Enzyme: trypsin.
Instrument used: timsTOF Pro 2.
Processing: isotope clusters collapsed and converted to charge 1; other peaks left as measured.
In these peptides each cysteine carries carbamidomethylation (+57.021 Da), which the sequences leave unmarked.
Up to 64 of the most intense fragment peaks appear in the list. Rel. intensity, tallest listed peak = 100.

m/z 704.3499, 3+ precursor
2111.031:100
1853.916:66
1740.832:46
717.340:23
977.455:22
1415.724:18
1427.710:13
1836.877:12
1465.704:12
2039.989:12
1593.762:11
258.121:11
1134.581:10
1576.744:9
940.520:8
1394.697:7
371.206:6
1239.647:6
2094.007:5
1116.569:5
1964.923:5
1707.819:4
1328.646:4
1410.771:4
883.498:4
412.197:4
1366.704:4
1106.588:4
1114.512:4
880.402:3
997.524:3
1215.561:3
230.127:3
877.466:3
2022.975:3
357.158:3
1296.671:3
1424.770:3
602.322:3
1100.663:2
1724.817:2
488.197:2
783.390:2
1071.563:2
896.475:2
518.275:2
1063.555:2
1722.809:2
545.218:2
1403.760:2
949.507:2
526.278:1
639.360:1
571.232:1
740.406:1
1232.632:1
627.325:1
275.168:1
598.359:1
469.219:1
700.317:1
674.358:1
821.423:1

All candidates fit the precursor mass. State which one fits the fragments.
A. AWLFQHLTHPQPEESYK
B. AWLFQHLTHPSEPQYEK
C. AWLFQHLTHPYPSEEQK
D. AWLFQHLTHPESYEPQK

Option C: AWLFQHLTHPYPSEEQK. Matched ions (b and y): 18 for A, 18 for B, 23 for C and 20 for D.

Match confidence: very strong, 99%
Ion assignments: a2 at 230.127, b2 at 258.121, y2 at 275.168, b3 at 371.206, b4 at 518.275, int. LFQH at 526.278, int. PSEEQ at 571.232, y6-NH3 at 700.317, y6 at 717.340, b6 at 783.390, y7 at 880.402, b7 at 896.475, y8 at 977.455, b8 at 997.524, a9 at 1106.588, y9 at 1114.512, b9-H2O at 1116.569, b9 at 1134.581, y10 at 1215.561, y11 at 1328.646, a11 at 1366.704, b11 at 1394.697, y12 at 1465.704, y13-NH3 at 1576.744, y13 at 1593.762, b14 at 1707.819, y14-H2O at 1722.809, y14 at 1740.832, b15 at 1836.877, y15 at 1853.916, b16 at 1964.923, y16-NH3 at 2022.975, y16 at 2039.989, prec at 2111.031